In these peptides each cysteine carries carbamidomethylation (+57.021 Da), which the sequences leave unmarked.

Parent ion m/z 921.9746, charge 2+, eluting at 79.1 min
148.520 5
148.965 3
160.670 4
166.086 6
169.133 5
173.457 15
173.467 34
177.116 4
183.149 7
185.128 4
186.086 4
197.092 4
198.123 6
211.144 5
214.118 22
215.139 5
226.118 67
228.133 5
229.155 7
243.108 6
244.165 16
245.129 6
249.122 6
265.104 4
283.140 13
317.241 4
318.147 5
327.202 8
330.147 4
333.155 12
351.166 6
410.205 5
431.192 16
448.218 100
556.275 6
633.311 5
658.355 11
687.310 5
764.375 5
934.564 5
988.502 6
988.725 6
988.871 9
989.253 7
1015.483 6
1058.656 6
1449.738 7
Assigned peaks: y1 at 166.09; b3 at 243.11; PQG internal at 283.14; y3-H2O at 333.16; y3 at 351.17; b5-NH3 at 410.21; y4-NH3 at 431.19; y4 at 448.22; b6 at 556.28; y6 at 658.36; b7 at 687.31; b10 at 1015.48
Peptide: GANLAEMTNLGLPIPQGF
How sure: probable, 90%
PTMs: none
Theoretical neutral mass: 1841.9346 Da
Precursor mass error: +0.0 ppm
Explained intensity: 38%
Backbone bonds with an ion: 8 of 17
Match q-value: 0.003
Peptide ends: one end was not made by the enzyme
Order taken from the database: G1-N3, L4-E6, T8-L10, G11-L12, P13-I14, Q16-G17

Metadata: Cleaved with trypsin. Peptides were fragmented with HCD and the spectra were recorded on Orbitrap Fusion.